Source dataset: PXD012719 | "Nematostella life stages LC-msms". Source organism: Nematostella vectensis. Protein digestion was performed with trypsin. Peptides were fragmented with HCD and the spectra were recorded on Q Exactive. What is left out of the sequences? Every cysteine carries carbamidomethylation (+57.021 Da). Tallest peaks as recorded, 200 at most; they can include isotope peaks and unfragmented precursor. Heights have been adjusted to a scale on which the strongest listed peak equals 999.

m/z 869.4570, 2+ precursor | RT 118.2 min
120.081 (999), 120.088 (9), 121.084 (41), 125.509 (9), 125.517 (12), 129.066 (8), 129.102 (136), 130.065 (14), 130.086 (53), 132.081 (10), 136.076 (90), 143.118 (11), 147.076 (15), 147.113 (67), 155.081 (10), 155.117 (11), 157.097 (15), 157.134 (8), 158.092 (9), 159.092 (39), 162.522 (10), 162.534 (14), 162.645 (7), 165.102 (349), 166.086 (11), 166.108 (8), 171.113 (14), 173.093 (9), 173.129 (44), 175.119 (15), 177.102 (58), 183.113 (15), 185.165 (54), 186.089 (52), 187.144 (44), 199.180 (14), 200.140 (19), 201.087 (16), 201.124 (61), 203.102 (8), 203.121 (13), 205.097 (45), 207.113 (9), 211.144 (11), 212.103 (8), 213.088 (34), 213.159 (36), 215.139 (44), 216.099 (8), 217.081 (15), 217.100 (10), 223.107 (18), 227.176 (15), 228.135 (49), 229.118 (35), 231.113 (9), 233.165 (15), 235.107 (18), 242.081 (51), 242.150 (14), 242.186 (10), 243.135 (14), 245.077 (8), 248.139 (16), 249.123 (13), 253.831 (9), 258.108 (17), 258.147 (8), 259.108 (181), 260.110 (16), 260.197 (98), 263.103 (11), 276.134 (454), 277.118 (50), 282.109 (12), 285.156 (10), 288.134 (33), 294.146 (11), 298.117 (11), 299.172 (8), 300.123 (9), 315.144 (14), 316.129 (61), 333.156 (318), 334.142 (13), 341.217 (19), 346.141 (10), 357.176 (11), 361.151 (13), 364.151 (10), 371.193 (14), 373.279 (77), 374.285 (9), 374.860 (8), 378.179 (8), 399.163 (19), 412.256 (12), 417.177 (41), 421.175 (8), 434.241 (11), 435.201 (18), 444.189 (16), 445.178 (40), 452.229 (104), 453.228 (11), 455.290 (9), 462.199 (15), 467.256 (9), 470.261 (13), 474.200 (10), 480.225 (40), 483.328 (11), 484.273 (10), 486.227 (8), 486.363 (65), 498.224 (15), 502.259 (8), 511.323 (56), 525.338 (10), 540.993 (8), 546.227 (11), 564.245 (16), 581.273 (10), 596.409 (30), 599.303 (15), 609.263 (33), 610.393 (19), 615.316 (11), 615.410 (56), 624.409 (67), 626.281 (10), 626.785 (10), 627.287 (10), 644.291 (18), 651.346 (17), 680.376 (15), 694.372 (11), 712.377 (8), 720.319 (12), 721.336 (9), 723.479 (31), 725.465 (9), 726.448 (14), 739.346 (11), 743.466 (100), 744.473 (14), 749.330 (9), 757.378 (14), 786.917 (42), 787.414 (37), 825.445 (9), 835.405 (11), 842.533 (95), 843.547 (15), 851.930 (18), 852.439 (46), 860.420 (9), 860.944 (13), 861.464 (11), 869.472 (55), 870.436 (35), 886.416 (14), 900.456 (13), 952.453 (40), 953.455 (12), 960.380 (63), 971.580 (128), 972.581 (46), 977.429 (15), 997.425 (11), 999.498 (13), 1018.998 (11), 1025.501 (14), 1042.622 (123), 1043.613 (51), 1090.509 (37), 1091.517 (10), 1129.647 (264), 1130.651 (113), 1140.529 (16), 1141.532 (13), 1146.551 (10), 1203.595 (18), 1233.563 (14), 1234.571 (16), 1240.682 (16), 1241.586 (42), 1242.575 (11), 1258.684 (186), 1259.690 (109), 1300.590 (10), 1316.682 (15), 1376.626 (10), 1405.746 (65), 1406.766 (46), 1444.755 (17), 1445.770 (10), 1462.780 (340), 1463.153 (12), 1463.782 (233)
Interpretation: FQGFESAEVQELLLK
Estimated confidence: very high
Not ruled out: -
Elemental formula: C80H124N18O25 | Error: +0.5 ppm | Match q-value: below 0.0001 | Protein: Cilia- and flagella-associated protein 300 (NEMVEDRAFT_v1g237431, A7SQG7) | Residues: 19-33 | Measured neutral mass: 1736.899 Da | Residues whose order the peaks leave open: F1-Q2
Peak annotations: 120.081: immonium F | 276.134: b2 | 1462.780: y13 | 333.156: b3 | 1129.647: y10 | 1463.782: y13 iso1 | 1258.684: y11 | 259.108: b2-NH3 | 129.102: y1-H2O | 971.580: y8 | 1042.622: y9 | 1130.651: y10 iso1 | 1259.690: y11 iso1 | 452.229: a4 | 743.466: y6 | 260.197: y2 | 842.533: y7 | 373.279: y3 | 147.113: y1 | 1405.746: y12 | 486.363: y4 | 201.124: int. EV-CO | 316.129: b3-NH3 | 177.102: int. GF-CO | 615.410: y5 | 130.086: y1-NH3 | 186.089: int. QG | 277.118: int. FE | 228.135: int. VQ | 972.581: y8 iso1 | 205.097: int. GF | 215.139: int. EL-CO | 786.917: y14-H2O^2 | 121.084: immonium F iso1 | 480.225: b4 | 787.414: y14-H2O^2 iso1 | 229.118: int. EV | 609.263: b5 | 200.140: int. VQ-CO | 1444.755: y13-H2O | 258.108: int. QE | 248.139: a2 | 1240.682: y11-H2O | 260.110: b2-NH3 iso1 | 201.087: int. AE | 977.429: b9-H2O | 462.199: int. QGFE | 217.081: int. ES | 227.176: int. LL | 744.473: y6 iso1 | 199.180: int. LL-CO | 726.448: y6-NH3 | 315.144: b3-H2O | 243.135: int. EL | 371.193: int. QEL | 334.142: int. GFE | 860.944: prec-NH3^2 | 249.123: int. FE-CO | 470.261: int. VQEL | 694.372: y12-H2O^2 | 453.228: a4 iso1 | 357.176: int. EVQ | 1445.770: y13-H2O iso1 | 581.273: a5 | 346.141: int. FES-H2O | 364.151: int. FES | 242.186: y2-H2O | 484.273: int. QELL | 173.093: int. AE-CO | 374.285: y3 iso1 | 749.330: b7-H2O | 158.092: int. QG-CO | 725.465: y6-H2O